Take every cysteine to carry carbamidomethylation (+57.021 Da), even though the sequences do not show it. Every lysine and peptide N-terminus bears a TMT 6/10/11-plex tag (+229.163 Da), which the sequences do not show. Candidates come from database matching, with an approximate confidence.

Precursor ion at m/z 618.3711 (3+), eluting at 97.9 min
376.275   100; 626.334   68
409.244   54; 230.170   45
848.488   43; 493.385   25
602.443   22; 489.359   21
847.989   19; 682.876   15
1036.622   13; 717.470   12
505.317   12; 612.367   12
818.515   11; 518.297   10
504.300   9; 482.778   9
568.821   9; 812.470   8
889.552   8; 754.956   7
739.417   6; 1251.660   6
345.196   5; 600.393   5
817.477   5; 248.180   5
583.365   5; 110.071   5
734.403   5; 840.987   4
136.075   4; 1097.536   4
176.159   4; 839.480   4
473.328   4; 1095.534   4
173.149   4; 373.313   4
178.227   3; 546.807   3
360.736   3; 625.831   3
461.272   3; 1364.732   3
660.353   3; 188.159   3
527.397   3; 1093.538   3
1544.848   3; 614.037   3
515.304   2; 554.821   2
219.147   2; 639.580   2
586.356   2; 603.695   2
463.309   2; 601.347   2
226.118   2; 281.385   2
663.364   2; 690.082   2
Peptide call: DKDFATDIIK (prob. 0.99)
Mods: only the fixed ones
Chemical formula: C76[13C]12H144N15[15N]3O24
Theoretical neutral mass: 1852.0914 Da
Matched intensity: 65%
Bonds covered: 8 of 9
Protein: inorganic diphosphatase (PPA1, A0ABI7YW96)
Position in protein: 212-221
Protein's organism: Felis catus
Order not fixed by the main ion series: K2-D3
Matched peaks: intact tag 230.170, b1 345.196, y1 376.275, b3^2 409.244, b4^2 482.778, y2 489.359, b5^2 518.297, b6^2 568.821, y3 602.443, parent-H2O^3 612.367, b7^2 626.334, b8^2 682.876, y4 717.470, b9^2 739.417, y9^2 754.956, b3 817.477, y5 818.515, y6 889.552, y7 1036.622, b7 1251.660, b8 1364.732

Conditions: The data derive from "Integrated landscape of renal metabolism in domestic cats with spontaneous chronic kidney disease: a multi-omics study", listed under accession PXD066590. Organism: Felis catus. The sample: material: kidney cortex. Proteolysis: trypsin. Instrument used: Orbitrap Fusion Lumos.